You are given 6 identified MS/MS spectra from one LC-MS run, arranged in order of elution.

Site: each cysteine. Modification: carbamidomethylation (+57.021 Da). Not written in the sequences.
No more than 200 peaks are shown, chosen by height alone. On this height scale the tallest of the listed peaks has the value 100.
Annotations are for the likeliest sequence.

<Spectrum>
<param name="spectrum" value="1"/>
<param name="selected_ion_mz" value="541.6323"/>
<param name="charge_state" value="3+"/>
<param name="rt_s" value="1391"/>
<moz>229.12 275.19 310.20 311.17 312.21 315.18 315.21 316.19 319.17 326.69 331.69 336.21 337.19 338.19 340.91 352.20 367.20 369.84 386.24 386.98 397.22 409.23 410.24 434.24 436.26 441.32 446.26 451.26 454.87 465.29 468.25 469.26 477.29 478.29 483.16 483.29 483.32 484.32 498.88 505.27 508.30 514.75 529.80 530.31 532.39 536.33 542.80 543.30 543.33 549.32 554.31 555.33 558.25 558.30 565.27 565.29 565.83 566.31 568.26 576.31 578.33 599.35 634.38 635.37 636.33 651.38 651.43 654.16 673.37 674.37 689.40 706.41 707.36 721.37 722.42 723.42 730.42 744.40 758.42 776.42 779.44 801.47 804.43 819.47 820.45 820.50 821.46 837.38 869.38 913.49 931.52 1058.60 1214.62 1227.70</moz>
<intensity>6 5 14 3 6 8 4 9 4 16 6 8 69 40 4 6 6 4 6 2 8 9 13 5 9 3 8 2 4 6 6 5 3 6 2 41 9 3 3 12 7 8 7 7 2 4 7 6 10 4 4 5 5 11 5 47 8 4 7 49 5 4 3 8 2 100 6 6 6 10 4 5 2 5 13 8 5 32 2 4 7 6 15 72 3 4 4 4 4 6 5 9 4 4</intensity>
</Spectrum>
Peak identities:
ion	m/z
y4	386.24
y5	483.29
y7	651.38
y8	722.42
y9	819.47
y9++	410.24
y12	1058.60
y12++	529.80
b2	229.12
b4	397.22
b6	565.29
b9	804.43
internal-APAA	311.17
internal-PAPA	337.19
internal-PAPAPA	505.27
y8 isotope	723.42
Plausible peptides: {"VEPAPAPAAPAPAPAPAK": "high, 90%"}
Modified residues: none
Species: Caulobacter vibrioides

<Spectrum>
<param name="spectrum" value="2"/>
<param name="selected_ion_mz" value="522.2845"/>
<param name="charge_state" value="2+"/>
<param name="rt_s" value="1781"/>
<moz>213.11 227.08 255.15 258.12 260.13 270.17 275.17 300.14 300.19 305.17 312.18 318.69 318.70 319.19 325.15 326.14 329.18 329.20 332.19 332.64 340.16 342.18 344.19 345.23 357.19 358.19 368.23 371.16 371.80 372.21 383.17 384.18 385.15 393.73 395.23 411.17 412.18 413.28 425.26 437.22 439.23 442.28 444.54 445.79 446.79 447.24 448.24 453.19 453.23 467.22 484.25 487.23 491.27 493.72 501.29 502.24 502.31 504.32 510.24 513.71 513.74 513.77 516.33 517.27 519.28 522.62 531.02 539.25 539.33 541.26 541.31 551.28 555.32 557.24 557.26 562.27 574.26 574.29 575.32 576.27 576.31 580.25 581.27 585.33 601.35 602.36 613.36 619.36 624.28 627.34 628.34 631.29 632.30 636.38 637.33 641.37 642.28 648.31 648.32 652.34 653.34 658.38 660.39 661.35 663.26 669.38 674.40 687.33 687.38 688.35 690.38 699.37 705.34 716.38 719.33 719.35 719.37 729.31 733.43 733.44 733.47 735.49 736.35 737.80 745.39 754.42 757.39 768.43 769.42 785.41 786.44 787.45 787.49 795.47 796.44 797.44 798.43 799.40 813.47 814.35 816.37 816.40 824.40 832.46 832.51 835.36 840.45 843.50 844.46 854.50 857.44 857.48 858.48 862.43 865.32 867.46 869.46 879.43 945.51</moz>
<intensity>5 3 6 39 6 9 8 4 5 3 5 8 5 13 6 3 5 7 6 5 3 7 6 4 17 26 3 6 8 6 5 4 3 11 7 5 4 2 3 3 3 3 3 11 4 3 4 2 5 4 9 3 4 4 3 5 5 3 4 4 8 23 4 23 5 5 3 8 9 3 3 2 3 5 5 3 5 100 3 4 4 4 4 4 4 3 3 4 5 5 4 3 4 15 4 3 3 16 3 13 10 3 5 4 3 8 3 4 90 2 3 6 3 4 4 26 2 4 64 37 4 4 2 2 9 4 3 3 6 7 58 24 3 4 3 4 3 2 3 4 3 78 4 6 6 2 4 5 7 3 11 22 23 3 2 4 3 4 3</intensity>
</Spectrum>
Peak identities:
ion	m/z
y3	275.17
y4	332.19
y6	517.27
y7	574.29
y8	687.38
y8++	344.19
y9	786.44
y9++	393.73
y10	857.48
b2	258.12
b3	357.19
b9	840.45
y7-NH3	557.26
y9-NH3	769.42
b10-H2O	879.43
a3	329.20
parent-NH3++	513.77
y10 isotope	858.48
Plausible peptides: {"WAVLGANGAGK": "very high, 99%"}
Modified residues: none
Species: Caulobacter vibrioides

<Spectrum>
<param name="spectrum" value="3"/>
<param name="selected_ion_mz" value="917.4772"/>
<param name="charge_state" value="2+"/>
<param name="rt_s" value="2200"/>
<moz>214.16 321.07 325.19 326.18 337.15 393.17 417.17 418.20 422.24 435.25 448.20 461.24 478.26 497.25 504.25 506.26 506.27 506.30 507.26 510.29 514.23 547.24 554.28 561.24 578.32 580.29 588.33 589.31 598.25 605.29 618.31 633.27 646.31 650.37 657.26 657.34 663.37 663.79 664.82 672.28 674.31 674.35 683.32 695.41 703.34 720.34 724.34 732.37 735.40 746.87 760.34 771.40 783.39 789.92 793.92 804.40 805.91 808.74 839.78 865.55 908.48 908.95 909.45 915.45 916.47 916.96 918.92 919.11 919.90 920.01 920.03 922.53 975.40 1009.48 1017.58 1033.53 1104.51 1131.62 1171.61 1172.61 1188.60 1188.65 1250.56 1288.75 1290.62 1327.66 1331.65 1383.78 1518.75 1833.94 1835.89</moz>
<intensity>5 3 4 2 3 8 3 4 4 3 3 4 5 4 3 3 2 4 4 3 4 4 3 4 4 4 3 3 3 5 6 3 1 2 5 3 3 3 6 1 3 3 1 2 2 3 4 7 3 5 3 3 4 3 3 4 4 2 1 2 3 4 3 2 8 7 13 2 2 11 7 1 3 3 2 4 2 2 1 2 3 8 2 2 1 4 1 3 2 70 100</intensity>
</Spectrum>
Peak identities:
ion	m/z
y7	663.37
y11	1017.58
y13	1131.62
y14	1188.65
y17++	804.40
b4	547.24
b5	646.31
b7	760.34
b12	1171.61
y6-H2O	588.33
y6-NH3	589.31
a5	618.31
parent-H2O++	908.48
Plausible peptides: {"LICCVGGGGLIAGTSTAVK": "high, 90%"}
Modified residues: only the fixed ones
Species: Caulobacter vibrioides

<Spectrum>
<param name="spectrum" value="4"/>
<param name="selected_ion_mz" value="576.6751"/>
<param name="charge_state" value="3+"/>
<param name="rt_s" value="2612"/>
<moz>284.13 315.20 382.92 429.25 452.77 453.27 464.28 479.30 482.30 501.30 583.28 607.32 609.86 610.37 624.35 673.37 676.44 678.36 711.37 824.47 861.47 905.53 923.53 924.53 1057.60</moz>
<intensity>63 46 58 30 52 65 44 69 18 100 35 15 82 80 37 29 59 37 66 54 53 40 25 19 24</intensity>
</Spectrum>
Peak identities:
ion	m/z
y3	315.20
y6	624.35
y7	711.37
y8	824.47
y9	923.53
y12++	609.86
y6-NH3	607.32
y9-H2O	905.53
y9-H2O++	453.27
internal-DPA	284.13
y12++ isotope	610.37
y9 isotope	924.53
Plausible peptides: {"IDPAIPVVVLSTAHPAK": "high, 90%"}
Modified residues: none
Species: Caulobacter vibrioides

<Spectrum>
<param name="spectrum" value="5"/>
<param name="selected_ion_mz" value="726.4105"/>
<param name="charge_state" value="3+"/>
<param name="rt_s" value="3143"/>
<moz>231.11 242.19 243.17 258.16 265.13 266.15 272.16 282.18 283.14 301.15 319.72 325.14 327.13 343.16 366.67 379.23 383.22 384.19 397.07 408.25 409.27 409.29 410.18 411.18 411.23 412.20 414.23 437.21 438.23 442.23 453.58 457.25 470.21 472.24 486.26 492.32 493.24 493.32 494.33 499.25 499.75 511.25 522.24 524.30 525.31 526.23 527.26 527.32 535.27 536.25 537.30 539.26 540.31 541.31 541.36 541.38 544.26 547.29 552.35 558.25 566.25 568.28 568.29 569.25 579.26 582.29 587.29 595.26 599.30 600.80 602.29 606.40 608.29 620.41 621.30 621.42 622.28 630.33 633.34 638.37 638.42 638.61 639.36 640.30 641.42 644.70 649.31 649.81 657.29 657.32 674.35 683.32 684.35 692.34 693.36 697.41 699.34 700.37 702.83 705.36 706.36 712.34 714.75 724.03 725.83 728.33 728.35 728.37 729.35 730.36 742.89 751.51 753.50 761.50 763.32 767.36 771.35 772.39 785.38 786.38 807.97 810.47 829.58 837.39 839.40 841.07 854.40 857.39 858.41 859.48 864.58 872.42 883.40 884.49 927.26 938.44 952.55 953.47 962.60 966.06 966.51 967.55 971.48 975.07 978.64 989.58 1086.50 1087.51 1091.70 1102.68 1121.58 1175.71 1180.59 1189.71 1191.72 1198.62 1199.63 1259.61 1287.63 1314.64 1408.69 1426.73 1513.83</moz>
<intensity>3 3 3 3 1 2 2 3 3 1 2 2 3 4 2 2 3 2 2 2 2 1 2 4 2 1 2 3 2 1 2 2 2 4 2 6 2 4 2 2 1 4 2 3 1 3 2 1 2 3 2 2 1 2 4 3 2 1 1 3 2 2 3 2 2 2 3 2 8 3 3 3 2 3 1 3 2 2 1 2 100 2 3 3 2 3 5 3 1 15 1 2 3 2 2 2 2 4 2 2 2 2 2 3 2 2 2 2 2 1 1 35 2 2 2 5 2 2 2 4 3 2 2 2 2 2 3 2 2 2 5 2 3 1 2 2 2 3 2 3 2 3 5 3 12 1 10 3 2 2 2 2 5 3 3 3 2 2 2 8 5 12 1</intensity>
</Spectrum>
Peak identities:
ion	m/z
y5	541.36
y6	638.42
y6++	319.72
y7	751.51
y8	864.58
y9	978.64
y10	1091.70
b6	657.32
b7	728.35
b8	785.38
b9	872.42
b10	971.48
b11	1086.50
b14	1426.73
y2-NH3	243.17
y11-NH3	1189.71
y19-NH3++	966.06
b4-NH3	411.18
b5-H2O	511.25
b6-NH3	640.30
b8-H2O	767.36
b9-H2O	854.40
b10-H2O	953.47
b14-H2O	1408.69
a7	700.37
internal-PPA	266.15
internal-IPPA	379.23
internal-VDLN	442.23
internal-PPALI	492.32
internal-PTTQA	499.25
internal-PPALI isotope	493.32
b7 isotope	729.35
b7 2nd isotope	730.36
b11 isotope	1087.51
Plausible peptides: {"QTPTTQAGSVDLNLIPPALIK": "very high, 99%"}
Modified residues: none
Species: Caulobacter vibrioides

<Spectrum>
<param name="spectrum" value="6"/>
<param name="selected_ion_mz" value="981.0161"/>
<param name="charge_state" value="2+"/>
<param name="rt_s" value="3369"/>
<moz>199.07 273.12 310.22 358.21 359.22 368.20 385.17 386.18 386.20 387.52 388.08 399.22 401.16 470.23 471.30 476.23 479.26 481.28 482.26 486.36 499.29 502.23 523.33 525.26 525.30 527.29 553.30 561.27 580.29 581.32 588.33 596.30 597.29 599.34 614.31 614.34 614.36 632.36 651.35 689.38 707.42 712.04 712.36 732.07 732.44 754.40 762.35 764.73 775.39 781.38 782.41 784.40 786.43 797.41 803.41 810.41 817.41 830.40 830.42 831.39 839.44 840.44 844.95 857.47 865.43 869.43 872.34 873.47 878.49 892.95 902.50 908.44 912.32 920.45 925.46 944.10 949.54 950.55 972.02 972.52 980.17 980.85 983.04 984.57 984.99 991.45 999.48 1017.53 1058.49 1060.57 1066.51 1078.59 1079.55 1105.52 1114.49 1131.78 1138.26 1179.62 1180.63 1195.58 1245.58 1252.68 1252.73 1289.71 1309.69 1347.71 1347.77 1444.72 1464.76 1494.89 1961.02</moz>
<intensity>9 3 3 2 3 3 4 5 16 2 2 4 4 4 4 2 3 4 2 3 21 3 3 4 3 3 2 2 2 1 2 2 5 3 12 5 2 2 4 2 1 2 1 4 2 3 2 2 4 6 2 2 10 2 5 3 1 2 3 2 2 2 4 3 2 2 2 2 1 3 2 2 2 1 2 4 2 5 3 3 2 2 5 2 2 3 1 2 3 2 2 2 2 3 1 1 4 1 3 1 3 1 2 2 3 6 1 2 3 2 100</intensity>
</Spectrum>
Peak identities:
ion	m/z
y6	632.36
y8	878.49
y9	949.54
y10	1078.59
y11	1179.62
y13	1347.71
y16++	844.95
y17++	873.47
b3	273.12
b4	386.20
b5	499.29
b6	614.31
b8	782.41
b14	1444.72
y6-H2O	614.36
y10-H2O	1060.57
b2-NH3	199.07
b4-H2O	368.20
b5-H2O	481.28
b5-NH3	482.26
b6-H2O	596.30
b6-NH3	597.29
b9-H2O	865.43
b11-NH3	1066.51
a4	358.21
a5	471.30
parent-H2O++	972.02
parent	1961.02
parent-H2O++ isotope	972.52
Plausible peptides: {"SQGLIDPATEAFVDSVLAK": "very high, 99%"}
Modified residues: none
Species: Caulobacter vibrioides

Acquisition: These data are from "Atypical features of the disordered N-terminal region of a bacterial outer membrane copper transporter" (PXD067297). organism=Caulobacter vibrioides NA1000. Periplasmic/OM extraction with Zwittergent, FASP digestion with trypsin or trypsin/Glu-C, nanoElute C18 column, timsTOF Pro PASEF, Mascot search. Conditions of this sample: strain: NA1000; medium: PYE. Digestion enzyme: trypsin. The data come from timsTOF Pro.